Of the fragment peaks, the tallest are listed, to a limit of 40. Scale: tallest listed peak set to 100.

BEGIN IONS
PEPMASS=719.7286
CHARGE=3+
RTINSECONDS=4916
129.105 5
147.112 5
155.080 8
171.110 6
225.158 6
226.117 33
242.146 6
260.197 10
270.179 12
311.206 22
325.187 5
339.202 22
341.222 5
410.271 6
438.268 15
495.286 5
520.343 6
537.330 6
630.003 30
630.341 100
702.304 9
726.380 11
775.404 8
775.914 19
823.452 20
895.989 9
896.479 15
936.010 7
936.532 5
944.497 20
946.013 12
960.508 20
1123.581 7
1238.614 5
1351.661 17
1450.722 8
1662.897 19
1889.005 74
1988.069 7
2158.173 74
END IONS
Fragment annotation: 147.112 [y1 +K], 260.197 [y2 +L], 520.343 [y4 +FL], 823.452 [y7 +SSE], 960.508 [y8 +H], 1123.581 [y9 +Y], 1351.661 [y11 +NN], 1450.722 [y12 +V], 775.404 [y13^2 +V], 1662.897 [y14 +I], 895.989 [y16^2 +GA], 944.497 [y17^2 +P], 630.003 [y17^3], 171.110 [b2 +LG], 270.179 [b3 +V], 495.286 [b6 +PGA], 226.117 [internal PGA], 242.146 [internal GAI], 325.187 [internal VPGA], 339.202 [internal PGAI], 438.268 [internal PGAIV]
Leading candidate: LGVPGAIVVNNYHSSEFLLK, probability 99%
Mods: none
Calculated monoisotopic mass: 2156.1630 Da
Intensity explained: 42%
Measured neutral mass: 2156.164 Da

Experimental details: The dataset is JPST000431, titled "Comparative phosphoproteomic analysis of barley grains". The study asks how abscisic acid signalling through protein phosphorylation changes during after-ripening, when barley seed dormancy is lost. Phosphoproteomes of embryos from barley grains were compared. The sample: organism: Hordeum vulgare; material: seed embryo; extract: phosphopeptide enrichment (HAMMOC). Peptides were produced with trypsin as the protease. Spectrometer: TripleTOF 5600.